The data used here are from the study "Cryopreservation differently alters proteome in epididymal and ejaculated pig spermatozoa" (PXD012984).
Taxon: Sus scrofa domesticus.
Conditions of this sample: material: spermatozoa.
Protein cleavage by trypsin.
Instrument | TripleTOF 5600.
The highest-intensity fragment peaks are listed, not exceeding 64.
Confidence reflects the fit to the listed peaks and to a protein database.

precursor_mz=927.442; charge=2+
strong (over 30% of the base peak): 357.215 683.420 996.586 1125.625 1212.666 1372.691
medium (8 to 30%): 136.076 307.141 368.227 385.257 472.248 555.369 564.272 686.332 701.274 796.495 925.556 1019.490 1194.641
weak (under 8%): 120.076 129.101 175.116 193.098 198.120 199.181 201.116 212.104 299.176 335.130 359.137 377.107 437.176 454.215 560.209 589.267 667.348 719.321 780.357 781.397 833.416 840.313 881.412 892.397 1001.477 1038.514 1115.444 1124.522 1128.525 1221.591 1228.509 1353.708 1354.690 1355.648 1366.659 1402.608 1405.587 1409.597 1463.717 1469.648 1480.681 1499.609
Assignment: GGGYFC[Carbamidomethyl]SEAELGAGLPLR - 99%
Elemental formula: C81H124N22O26S
Calculated mass: 1852.8778 Da
Bond coverage: 12 of 17
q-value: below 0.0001
Measured neutral mass: 1852.869 Da
Residues the ladder does not order: G1-Y4, G14-L15, P16-L17
Labelled peaks: y13 = 1372.691; y12 = 1212.666; y10 = 996.586; y11 = 1125.625; y7 = 683.420; y9 = 925.556; y8 = 796.495; y5 = 555.369; y3 = 385.257; Imm-Y = 136.076; a4 = 307.141; y3-NH3 = 368.227; y12-H2O = 1194.641; y1 = 175.116; b4 = 335.130; b8-H2O = 840.313; y13-H2O = 1354.690; y15-NH3^2+ = 833.416; b12 = 1228.509; y13-NH3 = 1355.648; b15 = 1469.648